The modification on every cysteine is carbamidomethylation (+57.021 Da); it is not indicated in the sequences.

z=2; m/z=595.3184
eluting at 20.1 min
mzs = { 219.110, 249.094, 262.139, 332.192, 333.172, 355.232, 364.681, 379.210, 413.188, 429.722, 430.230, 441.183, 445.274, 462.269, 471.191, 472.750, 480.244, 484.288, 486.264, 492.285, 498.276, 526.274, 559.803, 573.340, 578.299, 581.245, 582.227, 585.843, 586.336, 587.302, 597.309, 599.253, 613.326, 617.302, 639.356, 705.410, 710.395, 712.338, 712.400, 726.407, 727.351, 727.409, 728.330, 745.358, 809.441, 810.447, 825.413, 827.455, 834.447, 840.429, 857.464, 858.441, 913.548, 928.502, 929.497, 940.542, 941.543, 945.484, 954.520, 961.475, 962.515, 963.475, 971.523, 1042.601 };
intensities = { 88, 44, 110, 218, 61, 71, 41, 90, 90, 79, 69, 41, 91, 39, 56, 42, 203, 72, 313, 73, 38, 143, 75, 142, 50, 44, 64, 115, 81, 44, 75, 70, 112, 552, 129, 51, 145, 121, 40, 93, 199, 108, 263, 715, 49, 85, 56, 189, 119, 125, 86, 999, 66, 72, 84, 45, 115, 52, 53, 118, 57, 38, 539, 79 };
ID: AFIIQHFADK (99%)
PTMs: none | Theoretical neutral mass: 1188.6291 Da | Precursor error: -5.8 ppm | Intensity explained: 66% | Backbone bonds with an ion: 8 of 9 | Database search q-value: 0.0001 | Source protein: Unconventional myosin-Va (MYO5A, Q9Y4I1) | Location: 547-556 | Organism: Homo sapiens | Precursor neutral mass: 1188.622 Da
Peak identities: y2 (262.14), y3 (333.17), y4 (480.24), y5 (617.30), y6 (745.36), y7 (858.44), y7²⁺ (429.72), y8 (971.52), y8²⁺ (486.26), y9²⁺ (559.80), b2 (219.11), b3 (332.19), b4 (445.27), b5 (573.34), b6 (710.40), b7 (857.46), b8 (928.50), y6-H2O (727.35), y6-NH3 (728.33), y8-NH3 (954.52), b7-NH3 (840.43), int(IIQ) (355.23), int(QHF) (413.19), int(IQHF) (526.27), b8 isotope (929.50)
Probably co-isolated: RVLDELTLTK [z=2] - b4 (484.29), b5 (613.33), b6 (726.41), b7 (827.46), b8 (940.54)

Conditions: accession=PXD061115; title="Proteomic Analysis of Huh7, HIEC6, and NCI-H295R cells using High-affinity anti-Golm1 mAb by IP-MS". The sample was sourced from Homo sapiens. Recorded for this sample: strain: NCI-H295R; treatment: control IgG pull-down; extract: immunoprecipitation. Digestion was done with trypsin. Acquisition was done on Bruker Daltonics timsTOF series.